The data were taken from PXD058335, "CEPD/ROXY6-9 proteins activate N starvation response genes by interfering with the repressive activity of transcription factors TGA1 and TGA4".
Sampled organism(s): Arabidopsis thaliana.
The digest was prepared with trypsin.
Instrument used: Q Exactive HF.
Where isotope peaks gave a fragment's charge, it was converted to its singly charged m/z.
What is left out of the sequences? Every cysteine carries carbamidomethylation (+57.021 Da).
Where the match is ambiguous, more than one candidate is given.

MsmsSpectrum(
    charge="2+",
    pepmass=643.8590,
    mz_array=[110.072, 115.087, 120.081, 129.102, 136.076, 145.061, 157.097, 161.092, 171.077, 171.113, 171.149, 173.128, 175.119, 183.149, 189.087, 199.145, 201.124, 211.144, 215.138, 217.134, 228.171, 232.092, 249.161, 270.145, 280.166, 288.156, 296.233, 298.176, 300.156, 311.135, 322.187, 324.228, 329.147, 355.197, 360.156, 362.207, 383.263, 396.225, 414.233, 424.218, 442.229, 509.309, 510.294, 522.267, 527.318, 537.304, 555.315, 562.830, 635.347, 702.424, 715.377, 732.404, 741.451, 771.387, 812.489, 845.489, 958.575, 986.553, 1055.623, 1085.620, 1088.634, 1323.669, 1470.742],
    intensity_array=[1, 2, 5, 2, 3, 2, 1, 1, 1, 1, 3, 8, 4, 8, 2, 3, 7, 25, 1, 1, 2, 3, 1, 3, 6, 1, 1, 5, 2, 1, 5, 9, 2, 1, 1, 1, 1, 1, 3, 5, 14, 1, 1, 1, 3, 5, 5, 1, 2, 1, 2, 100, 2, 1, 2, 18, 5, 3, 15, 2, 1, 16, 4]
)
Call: SGSPLIPLAEFR
How sure: near certain
PTMs: none; Formula: C59H95N15O17; Calculated mass: 1285.7030 Da; Backbone bonds with an ion: 9 of 11; Observed mass: 1285.703 Da; Order not shown by the fragments: S1-G2, A9-E10
Peak identities:
732.40 → y6
211.14 → int PL
845.49 → y7
1055.62 → y9
442.23 → b5
324.23 → int PLI
183.15 → int PL-CO
280.17 → int SPL-H2O
537.30 → b6-H2O
555.32 → b6
958.58 → y8
322.19 → y2
298.18 → int SPL
424.22 → b5-H2O
120.08 → F immonium
175.12 → y1
414.23 → a5
232.09 → b3
527.32 → a6
145.06 → b2
329.15 → b4
635.35 → y5
715.38 → y6-NH3
562.83 → y10-H2O++
311.14 → b4-H2O
355.20 → int GSPL
522.27 → y4